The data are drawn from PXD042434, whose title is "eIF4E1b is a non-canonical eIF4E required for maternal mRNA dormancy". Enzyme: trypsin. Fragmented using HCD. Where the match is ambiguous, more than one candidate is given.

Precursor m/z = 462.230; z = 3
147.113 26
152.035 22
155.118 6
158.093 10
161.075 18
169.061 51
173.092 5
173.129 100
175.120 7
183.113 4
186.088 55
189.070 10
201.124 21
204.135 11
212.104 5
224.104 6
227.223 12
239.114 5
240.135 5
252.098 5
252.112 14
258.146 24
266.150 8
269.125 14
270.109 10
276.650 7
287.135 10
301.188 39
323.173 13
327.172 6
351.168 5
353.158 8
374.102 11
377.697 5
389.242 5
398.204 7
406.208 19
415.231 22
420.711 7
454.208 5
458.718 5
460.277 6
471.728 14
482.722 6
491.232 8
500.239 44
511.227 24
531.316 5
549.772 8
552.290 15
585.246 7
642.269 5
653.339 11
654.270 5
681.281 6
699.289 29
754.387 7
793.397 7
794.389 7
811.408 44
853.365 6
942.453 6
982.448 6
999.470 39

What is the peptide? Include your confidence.
GQTVGMGTTHNPGK
Confidence: 90%
Next best: none close

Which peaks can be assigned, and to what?
147.113 y1
158.093 a2
161.075 internal GM-28
169.061 b2-17
173.129 internal TV-28
183.113 internal TV-18
186.088 b2
189.070 internal GM
201.124 internal TV
204.135 y2
212.104 internal NP
239.114 internal TH
240.135 internal TVG-18
252.112 internal HN
258.146 internal TVG
269.125 b3-18
270.109 b3-17
276.650 y5^2
287.135 b3
301.188 y3
327.172 y6^2
353.158 internal THN
377.697 y7^2
398.204 y4-17
406.208 y8^2
415.231 y4
454.208 internal TTHN
471.728 y9^2
491.232 y10-18^2
500.239 y10^2
549.772 y11^2
552.290 y5
653.339 y6
754.387 y7
793.397 y8-18
794.389 y8-17
811.408 y8
942.453 y9
982.448 y10-17
999.470 y10

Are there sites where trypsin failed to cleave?
None.

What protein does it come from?
Villin-1 (vil1, F1QVU3), residues 355 to 368.

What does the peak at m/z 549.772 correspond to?
The m/z 549.772 peak is y11^2, meaning the last 11 residues (VGMGTTHNPGK), charge 2+.